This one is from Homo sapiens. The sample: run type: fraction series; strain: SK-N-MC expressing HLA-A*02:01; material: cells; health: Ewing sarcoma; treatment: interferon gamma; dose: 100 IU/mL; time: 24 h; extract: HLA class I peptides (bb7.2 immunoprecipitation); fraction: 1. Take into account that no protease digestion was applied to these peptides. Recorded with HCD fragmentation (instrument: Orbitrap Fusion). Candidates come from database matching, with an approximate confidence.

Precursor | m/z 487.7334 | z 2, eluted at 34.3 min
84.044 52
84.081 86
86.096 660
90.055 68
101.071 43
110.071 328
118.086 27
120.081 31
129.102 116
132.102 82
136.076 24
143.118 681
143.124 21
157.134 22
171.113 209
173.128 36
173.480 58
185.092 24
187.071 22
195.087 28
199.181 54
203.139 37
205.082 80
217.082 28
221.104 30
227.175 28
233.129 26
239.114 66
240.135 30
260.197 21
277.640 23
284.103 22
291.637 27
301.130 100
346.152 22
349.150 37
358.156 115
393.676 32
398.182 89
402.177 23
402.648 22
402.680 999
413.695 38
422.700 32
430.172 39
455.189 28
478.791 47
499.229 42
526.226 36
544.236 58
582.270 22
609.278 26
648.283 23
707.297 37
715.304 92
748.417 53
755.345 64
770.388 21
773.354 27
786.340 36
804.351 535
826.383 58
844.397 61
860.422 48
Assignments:
y1 90.055
y2 205.082
y5 544.236
y6 707.297
y7 804.351
y7++ 402.680
b2 171.113
b7 770.388
y2-H2O 187.071
y5-H2O 526.226
y7-H2O 786.340
y7-H2O++ 393.676
a2 143.118
internal TD 217.082
internal HT-H2O 221.104
internal HT 239.114
internal YH 301.130
internal PYH 398.182
internal YHT 402.177
internal HTTD 455.189
internal PYHT 499.229
internal PYHTTD 715.304
immonium L/I 86.096
immonium H 110.071
immonium Y 136.076
Candidate sequences:
- GLPYHTTDA | 99%
Mods: none
Elemental formula: C43H63N11O15
Monoisotopic mass: 973.4505 Da
Precursor mass error: +1.8 ppm
Bond coverage: 5 of 8
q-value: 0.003
Observed mass: 973.452 Da
Order not fixed by the main ion series: G1-L2, H5-T7